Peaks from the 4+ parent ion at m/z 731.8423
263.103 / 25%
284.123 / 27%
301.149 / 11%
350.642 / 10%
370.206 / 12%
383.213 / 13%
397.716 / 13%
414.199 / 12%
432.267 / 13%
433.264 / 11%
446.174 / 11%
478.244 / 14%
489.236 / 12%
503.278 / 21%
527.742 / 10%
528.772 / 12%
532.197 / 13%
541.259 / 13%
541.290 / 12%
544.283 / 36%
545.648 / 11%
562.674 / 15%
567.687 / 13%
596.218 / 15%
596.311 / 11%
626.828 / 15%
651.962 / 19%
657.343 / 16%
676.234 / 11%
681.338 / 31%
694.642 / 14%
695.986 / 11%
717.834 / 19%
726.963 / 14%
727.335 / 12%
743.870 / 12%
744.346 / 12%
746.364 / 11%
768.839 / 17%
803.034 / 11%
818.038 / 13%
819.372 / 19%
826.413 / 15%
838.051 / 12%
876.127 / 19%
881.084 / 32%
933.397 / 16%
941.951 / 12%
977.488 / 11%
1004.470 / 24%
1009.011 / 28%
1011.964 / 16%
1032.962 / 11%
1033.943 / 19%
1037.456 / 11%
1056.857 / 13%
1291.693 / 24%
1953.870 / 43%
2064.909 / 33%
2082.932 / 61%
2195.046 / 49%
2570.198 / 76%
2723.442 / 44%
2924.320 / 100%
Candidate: GPEAFDLLQAMNTGHDGSMGTLHANSPR
Conf.: fairly confident, 90%
Mods: none
Mass error: +2.0 ppm
Explained intensity: 43%
From protein: Pilus assembly ATPase CpaF (cpaF, A0A0H3CDS2)
Protein's organism: Caulobacter vibrioides
Residues the ladder does not order: G1-E3, F5-L7, A10-N12, G14-T21, N25-R28
Labelled peaks:
- 2924.32: parent
- 2570.20: y24
- 2195.05: y21
- 1953.87: y19
- 544.28: y5
- 2064.91: y20-NH3
- 881.08: y25+++
- 681.34: y6
- 284.12: b3
- 651.96: y19+++
- 819.37: y16++
- 768.84: y15++
- 933.40: y18-NH3++
- 694.64: y20+++
- 397.72: y7++
- 818.04: b24+++
- 727.34: parent-H2O++++
- 1032.96: y20-NH3++

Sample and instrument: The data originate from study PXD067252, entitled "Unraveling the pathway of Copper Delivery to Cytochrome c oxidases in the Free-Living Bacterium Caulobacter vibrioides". Taxon: Caulobacter vibrioides NA1000. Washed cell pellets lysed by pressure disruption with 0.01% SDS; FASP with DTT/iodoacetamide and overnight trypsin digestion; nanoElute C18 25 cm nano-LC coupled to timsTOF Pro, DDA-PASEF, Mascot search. Recorded for this sample: strain: NA1000; material: whole cells. Enzymatic digestion was performed using trypsin. The mass spectrometer was timsTOF Pro.